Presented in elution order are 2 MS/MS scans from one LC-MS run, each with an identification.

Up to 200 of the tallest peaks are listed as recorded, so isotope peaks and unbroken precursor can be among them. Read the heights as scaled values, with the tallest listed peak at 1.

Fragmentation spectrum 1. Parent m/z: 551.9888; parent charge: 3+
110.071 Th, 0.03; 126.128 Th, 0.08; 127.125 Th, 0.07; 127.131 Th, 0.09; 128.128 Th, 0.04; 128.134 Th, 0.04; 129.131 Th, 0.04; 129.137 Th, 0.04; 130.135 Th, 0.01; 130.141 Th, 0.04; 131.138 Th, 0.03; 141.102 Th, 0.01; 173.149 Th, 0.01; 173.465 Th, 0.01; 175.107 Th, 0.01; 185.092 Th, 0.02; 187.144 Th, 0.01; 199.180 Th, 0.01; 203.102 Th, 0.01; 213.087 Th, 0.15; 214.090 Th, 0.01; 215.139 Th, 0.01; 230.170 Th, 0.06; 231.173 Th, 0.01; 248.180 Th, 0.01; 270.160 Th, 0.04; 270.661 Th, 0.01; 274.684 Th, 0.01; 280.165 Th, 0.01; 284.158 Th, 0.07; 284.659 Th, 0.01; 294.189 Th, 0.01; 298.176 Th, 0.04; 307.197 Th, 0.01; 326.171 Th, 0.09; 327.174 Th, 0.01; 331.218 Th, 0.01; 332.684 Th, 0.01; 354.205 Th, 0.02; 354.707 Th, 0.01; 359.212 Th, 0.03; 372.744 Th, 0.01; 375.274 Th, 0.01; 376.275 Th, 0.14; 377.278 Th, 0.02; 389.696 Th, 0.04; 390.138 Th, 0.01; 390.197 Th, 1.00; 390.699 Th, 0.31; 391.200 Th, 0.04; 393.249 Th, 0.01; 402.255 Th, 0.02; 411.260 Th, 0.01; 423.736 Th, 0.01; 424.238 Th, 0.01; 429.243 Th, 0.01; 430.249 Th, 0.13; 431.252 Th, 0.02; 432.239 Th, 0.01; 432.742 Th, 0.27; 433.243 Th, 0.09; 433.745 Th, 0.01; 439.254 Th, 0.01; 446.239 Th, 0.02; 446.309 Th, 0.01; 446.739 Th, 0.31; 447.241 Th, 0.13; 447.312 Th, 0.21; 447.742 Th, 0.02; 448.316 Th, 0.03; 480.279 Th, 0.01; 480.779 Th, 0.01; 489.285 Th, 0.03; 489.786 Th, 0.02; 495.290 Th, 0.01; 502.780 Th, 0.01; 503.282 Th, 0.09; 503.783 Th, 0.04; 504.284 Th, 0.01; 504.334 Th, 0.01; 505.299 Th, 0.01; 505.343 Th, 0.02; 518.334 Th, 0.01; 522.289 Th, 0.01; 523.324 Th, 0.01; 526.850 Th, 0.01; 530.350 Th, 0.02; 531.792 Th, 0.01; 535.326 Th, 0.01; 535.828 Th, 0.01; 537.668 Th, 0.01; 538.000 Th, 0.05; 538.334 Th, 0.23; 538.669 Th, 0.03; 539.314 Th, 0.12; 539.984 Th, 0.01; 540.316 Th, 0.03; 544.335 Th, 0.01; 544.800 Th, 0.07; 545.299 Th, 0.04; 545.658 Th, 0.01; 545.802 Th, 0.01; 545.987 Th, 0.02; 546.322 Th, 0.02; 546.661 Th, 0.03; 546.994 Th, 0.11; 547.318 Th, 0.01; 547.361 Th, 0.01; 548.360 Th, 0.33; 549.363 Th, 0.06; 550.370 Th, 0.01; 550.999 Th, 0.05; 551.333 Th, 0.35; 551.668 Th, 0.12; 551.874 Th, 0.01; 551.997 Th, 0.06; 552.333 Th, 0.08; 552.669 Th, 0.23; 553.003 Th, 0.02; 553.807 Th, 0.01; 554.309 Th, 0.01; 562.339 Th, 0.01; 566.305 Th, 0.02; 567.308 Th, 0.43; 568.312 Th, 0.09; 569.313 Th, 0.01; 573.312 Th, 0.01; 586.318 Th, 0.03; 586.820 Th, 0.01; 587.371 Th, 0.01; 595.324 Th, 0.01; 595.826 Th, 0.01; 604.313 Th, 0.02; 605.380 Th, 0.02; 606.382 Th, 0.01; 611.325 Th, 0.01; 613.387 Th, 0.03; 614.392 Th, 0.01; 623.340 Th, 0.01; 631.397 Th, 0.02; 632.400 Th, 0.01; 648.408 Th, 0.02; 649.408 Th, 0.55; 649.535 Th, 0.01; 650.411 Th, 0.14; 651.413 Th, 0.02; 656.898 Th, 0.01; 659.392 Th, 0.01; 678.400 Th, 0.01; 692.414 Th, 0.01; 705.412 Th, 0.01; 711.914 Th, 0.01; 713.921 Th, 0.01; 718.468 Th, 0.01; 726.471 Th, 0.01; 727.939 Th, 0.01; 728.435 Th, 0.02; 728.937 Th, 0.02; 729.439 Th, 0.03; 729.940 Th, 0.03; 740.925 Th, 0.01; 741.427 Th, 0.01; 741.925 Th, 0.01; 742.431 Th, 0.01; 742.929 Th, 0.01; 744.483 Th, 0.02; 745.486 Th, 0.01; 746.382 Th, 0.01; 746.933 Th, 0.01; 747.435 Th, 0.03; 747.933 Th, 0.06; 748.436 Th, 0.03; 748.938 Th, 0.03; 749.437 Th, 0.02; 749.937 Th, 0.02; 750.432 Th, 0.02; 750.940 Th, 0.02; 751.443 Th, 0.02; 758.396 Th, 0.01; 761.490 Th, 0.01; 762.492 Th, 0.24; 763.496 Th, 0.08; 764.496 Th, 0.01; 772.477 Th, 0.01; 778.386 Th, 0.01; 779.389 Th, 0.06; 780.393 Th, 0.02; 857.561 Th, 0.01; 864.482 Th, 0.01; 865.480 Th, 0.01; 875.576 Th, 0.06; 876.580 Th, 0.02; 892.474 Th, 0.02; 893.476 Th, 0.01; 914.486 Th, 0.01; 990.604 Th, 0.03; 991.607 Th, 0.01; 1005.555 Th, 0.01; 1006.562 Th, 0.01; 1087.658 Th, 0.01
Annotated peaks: 376.275: y1 | 447.312: y2 | 548.360: y3 | 274.684: y3^2 | 649.408: y4 | 762.492: y5 | 875.576: y6 | 990.604: y7 | 1087.658: y8 | 544.335: y8^2 | 359.212: b1 | 430.249: b2 | 567.308: b3 | 284.158: b3^2 | 332.684: b4^2 | 779.389: b5 | 390.197: b5^2 | 892.474: b6 | 446.739: b6^2 | 1005.555: b7 | 503.282: b7^2 | 553.807: b8^2 | 530.350: y3-H2O | 631.397: y4-H2O | 744.483: y5-H2O | 372.744: y5-H2O^2 | 857.561: y6-H2O | 535.326: y8-H2O^2 | 544.800: b8-H2O^2 | 595.324: b9-H2O^2 | 331.218: a1 | 402.255: a2 | 539.314: a3 | 864.482: a6 | 545.987: p-H2O^3 | 175.107: internal TT-CO | 185.092: internal PD-CO | 187.144: internal LT-CO | 203.102: internal TT | 213.087: internal PD | 215.139: internal LT | 326.171: internal PDI | 439.254: internal PDIL | 110.071: imm H | 230.170: intact tag | 126.128: reporter ion | 127.125: reporter ion | 127.131: reporter ion | 128.128: reporter ion | 128.134: reporter ion | 129.131: reporter ion | 129.137: reporter ion | 130.135: reporter ion | 130.141: reporter ion | 131.138: reporter ion | 214.090: internal PD M+1 | 231.173: intact tag M+1 | 284.659: b3^2 M+1 | 327.174: internal PDI M+1 | 377.278: y1 M+1 | 390.699: b5^2 M+1 | 391.200: b5^2 M+2 | 431.252: b2 M+1 | 447.241: b6^2 M+1 | 447.742: b6^2 M+2 | 448.316: y2 M+1 | 503.783: b7^2 M+1 | 504.284: b7^2 M+2 | 535.828: y8-H2O^2 M+1 | 540.316: a3 M+1 | 545.299: b8-H2O^2 M+1 | 545.802: b8-H2O^2 M+2 | 546.322: p-H2O^3 M+1 | 546.661: p-H2O^3 M+2 | 549.363: y3 M+1 | 550.370: y3 M+2 | 554.309: b8^2 M+1 | 568.312: b3 M+1 | 569.313: b3 M+2 | 595.826: b9-H2O^2 M+1 | 632.400: y4-H2O M+1 | 650.411: y4 M+1 | 651.413: y4 M+2 | 745.486: y5-H2O M+1 | 763.496: y5 M+1 | 764.496: y5 M+2 | 780.393: b5 M+1 | 865.480: a6 M+1 | 876.580: y6 M+1 | 893.476: b6 M+1 | 991.607: y7 M+1 | 1006.562: b7 M+1
Proposed peptide: [+229.1629]-EAHPDILTTAK[+229.1629] - 0.99
Molecular formula: C68[13C]8H126N16[15N]2O22
Error: -3.5 ppm
Another precursor seems to contribute: [+229.1629]-AGFHTGVFHVEAR, 3+, precursor 552.96. Ions: 505.299: b3 | 611.325: y5 | 758.396: y6 | 914.486: y8

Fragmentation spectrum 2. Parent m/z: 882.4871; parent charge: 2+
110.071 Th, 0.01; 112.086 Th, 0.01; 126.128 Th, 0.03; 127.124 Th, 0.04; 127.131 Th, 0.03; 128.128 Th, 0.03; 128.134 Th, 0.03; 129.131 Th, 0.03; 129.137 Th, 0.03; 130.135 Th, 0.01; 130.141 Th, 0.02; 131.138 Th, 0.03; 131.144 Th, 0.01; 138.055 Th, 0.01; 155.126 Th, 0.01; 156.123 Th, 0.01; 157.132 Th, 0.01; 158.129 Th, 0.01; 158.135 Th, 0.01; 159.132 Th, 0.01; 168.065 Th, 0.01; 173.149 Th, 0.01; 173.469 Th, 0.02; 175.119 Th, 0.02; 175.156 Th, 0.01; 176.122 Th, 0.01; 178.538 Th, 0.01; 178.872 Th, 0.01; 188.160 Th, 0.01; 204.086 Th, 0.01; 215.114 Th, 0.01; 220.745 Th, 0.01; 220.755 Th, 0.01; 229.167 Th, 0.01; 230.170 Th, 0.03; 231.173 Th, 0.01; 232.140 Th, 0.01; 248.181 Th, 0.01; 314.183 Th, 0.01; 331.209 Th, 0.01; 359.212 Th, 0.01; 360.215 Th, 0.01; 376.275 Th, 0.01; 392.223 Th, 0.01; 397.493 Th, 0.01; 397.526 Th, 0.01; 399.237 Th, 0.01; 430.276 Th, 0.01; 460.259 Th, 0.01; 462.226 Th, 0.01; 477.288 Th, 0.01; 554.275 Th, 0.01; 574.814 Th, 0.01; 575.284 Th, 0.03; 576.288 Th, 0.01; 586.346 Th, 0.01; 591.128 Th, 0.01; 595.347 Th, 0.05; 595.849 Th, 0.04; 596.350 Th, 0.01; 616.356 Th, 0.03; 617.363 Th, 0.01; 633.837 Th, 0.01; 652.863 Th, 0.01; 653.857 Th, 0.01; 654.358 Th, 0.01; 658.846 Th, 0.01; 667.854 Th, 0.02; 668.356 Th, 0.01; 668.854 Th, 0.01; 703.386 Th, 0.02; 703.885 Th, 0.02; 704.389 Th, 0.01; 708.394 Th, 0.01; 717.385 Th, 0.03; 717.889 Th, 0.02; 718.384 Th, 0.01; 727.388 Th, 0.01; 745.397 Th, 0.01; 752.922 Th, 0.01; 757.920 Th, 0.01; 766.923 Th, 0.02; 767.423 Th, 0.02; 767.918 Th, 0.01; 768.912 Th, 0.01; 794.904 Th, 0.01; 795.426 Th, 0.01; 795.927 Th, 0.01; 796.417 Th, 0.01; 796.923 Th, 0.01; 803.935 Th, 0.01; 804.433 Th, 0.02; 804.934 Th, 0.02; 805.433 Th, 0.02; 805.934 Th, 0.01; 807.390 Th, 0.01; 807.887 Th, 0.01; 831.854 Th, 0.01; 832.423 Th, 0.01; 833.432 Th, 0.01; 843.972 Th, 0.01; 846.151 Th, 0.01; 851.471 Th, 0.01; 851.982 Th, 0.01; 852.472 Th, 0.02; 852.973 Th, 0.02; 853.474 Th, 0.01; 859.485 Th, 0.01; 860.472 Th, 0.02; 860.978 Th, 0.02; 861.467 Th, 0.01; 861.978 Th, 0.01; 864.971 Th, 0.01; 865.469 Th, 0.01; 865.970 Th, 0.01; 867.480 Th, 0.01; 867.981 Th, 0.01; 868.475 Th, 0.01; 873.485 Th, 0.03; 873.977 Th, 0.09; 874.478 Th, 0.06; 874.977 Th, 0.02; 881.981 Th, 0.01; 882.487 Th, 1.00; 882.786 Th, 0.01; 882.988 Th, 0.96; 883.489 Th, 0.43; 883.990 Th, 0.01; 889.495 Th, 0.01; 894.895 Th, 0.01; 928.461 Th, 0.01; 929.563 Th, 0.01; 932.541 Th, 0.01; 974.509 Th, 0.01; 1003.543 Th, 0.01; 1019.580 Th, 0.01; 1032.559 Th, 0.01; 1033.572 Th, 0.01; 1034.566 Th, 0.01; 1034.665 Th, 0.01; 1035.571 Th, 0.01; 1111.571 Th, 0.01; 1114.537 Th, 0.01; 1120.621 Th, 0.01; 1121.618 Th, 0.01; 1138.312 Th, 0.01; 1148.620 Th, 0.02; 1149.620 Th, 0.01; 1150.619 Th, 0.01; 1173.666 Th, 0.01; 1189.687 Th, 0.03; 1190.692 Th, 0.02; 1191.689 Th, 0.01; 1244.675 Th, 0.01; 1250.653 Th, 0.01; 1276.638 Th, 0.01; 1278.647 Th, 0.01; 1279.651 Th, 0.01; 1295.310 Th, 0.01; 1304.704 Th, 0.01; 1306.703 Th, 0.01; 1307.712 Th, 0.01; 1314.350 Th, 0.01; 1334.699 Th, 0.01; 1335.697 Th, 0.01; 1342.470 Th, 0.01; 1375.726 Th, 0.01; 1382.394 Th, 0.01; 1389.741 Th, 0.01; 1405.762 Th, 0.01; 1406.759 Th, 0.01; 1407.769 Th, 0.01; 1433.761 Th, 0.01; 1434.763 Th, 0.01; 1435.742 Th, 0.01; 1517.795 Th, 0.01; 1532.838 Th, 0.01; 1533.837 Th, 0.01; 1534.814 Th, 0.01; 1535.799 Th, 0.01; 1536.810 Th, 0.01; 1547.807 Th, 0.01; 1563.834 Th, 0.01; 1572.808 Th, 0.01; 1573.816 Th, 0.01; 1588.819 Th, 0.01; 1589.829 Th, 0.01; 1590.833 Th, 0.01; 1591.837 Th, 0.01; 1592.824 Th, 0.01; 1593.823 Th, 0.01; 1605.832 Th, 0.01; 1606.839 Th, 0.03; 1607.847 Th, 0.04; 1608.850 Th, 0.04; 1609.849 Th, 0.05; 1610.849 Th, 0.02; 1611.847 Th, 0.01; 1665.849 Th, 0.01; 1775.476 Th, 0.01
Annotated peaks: 175.119: y1 | 232.140: y2 | 331.209: y3 | 430.276: y4 | 616.356: y5 | 745.397: y6 | 832.423: y7 | 1189.687: y8 | 595.347: y8^2 | 1304.704: y9 | 652.863: y9^2 | 1405.762: y10 | 703.386: y10^2 | 359.212: b1 | 460.259: b2 | 575.284: b3 | 932.541: b4 | 1019.580: b5 | 1148.620: b6 | 574.814: b6^2 | 1334.699: b7 | 667.854: b7^2 | 1433.761: b8 | 717.385: b8^2 | 1532.838: b9 | 766.923: b9^2 | 795.426: b10^2 | 215.114: y2-NH3 | 314.183: y3-NH3 | 727.388: y6-H2O | 586.346: y8-H2O^2 | 658.846: b7-H2O^2 | 757.920: b9-H2O^2 | 1572.808: b10-NH3 | 1120.621: a6 | 1306.703: a7 | 873.485: p-H2O^2 | 873.977: p-NH3^2 | 882.487: p^2 | 112.086: imm R-NH3 | 230.170: intact tag | 126.128: reporter ion | 127.124: reporter ion | 127.131: reporter ion | 128.128: reporter ion | 128.134: reporter ion | 129.131: reporter ion | 129.137: reporter ion | 130.135: reporter ion | 130.141: reporter ion | 131.138: reporter ion | 131.144: reporter ion | 176.122: y1 M+1 | 231.173: intact tag M+1 | 360.215: b1 M+1 | 576.288: b3 M+1 | 595.849: y8^2 M+1 | 596.350: y8^2 M+2 | 617.363: y5 M+1 | 668.356: b7^2 M+1 | 668.854: b7^2 M+2 | 703.885: y10^2 M+1 | 704.389: y10^2 M+2 | 717.889: b8^2 M+1 | 718.384: b8^2 M+2 | 767.423: b9^2 M+1 | 767.918: b9^2 M+2 | 795.927: b10^2 M+1 | 833.432: y7 M+1 | 874.478: p-NH3^2 M+1 | 874.977: p-NH3^2 M+2 | 882.988: p^2 M+1 | 883.489: p^2 M+2 | 883.990: p^2 M+3 | 1121.618: a6 M+1 | 1149.620: b6 M+1 | 1150.619: b6 M+2 | 1190.692: y8 M+1 | 1191.689: y8 M+2 | 1307.712: a7 M+1 | 1335.697: b7 M+1 | 1406.759: y10 M+1 | 1407.769: y10 M+2 | 1434.763: b8 M+1 | 1533.837: b9 M+1 | 1573.816: b10-NH3 M+1
Proposed peptide: [+229.1629]-ETDK[+229.1629]SEWVVGR - 0.99
Molecular formula: C72[13C]8H128N18[15N]2O24
Error: -1.3 ppm

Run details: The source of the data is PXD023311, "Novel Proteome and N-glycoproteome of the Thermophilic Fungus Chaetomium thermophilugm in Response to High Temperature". Taxon: Thermochaetoides thermophila. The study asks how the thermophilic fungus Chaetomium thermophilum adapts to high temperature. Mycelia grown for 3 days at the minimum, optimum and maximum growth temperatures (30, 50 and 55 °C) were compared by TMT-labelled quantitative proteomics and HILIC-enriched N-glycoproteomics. Experimental condition: strain: CGMCC 3.17990; material: mycelium; medium: CCM medium; time: 3 days growth; temperature: 30, 50 and 55 °C mixed in one TMT set; fraction: 15. Protein digestion was performed with trypsin. Setup: Q Exactive Plus, HCD.